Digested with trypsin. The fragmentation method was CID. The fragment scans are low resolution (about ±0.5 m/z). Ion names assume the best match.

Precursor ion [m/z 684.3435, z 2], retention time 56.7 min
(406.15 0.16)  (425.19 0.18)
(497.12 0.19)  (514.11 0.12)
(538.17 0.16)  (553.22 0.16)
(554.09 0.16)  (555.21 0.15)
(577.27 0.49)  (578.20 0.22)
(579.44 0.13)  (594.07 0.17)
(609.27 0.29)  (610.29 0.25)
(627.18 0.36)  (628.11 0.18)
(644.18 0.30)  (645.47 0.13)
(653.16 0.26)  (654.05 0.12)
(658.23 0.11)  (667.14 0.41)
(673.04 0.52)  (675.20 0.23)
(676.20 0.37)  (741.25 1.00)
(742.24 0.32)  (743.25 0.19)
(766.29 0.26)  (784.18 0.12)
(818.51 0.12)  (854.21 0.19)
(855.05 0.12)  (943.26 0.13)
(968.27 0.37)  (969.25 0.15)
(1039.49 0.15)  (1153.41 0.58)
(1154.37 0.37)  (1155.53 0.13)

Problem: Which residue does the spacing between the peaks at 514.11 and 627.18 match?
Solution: The match is leucine or isoleucine (L/I): gap 113.07, residue mass 113.08.

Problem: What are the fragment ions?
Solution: 406.15 y4 | 553.22 y5 | 741.25 y7 | 854.21 y8 | 968.27 y9 | 1039.49 y10 | 1153.41 y11 | 577.27 y11++ | 514.11 b5 | 627.18 b6 | 497.12 b5-NH3 | 609.27 b6-H2O | 667.14 b7-NH3 or y6-NH3 | 675.20 precursor-H2O++ | 676.20 precursor-NH3++ | 628.11 b6 M+1 | 742.24 y7 M+1 | 855.05 y8 M+1 | 969.25 y9 M+1 | 1154.37 y11 M+1

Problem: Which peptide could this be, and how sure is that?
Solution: TINANIGMFGAMK (99%)

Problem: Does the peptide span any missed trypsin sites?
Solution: No, none.

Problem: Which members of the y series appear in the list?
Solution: y4, y5, y7, y8, y9, y10 and y11.

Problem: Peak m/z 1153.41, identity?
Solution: m/z 1153.41 is y11: the last 11 residues (NANIGMFGAMK), charge 1+.

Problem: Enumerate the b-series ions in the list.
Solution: b5 and b6.